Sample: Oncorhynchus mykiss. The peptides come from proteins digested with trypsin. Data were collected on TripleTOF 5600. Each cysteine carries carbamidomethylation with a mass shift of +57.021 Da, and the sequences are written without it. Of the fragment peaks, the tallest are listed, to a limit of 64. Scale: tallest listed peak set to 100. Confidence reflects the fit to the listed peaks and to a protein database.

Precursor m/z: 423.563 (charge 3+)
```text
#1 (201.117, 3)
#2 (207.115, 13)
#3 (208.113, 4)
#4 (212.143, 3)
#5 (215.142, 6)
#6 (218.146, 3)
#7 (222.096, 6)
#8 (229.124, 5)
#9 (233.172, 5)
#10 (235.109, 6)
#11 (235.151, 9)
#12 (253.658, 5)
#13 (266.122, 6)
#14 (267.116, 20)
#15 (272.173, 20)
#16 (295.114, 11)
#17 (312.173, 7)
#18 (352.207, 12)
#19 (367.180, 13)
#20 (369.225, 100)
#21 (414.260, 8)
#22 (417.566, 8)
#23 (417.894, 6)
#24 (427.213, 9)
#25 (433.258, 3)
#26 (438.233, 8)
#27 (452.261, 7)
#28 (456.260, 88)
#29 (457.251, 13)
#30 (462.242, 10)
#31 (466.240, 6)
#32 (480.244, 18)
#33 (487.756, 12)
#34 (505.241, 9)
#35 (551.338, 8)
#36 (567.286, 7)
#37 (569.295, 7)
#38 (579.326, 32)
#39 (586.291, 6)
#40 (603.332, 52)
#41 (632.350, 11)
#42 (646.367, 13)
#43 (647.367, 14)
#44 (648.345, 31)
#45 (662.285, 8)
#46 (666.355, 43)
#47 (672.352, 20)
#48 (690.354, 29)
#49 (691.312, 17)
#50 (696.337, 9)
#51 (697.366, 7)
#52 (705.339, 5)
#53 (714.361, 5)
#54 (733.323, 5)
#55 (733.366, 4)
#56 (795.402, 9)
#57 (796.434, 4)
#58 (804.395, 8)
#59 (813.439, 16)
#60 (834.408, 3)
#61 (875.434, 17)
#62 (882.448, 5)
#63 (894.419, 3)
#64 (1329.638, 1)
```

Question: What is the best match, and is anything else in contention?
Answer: AGHTLVSFSPPR 99%

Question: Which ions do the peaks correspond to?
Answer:
207.115: int. SF-CO
235.109: int. SF
266.122: b3
272.173: y2
367.180: b4
369.225: y3
417.566: p-H2O^3
417.894: p-NH3^3
456.260: y4
462.242: b5-H2O
579.326: b6
586.291: y5-NH3
603.332: y5
648.345: b7-H2O
666.355: b7
672.352: y6-H2O
690.354: y6
795.402: b8-H2O
813.439: b8
882.448: b9-H2O

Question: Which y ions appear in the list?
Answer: y2, y3, y4, y5 and y6.

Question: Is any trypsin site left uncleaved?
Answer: None present.

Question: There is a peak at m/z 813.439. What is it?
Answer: At m/z 813.439 the ion is b8, which denotes the first 8 residues (AGHTLVSF), charge 1+.

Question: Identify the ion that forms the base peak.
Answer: The peak at m/z 369.225 belongs to y3, i.e. the last 3 residues (PPR), charge 1+.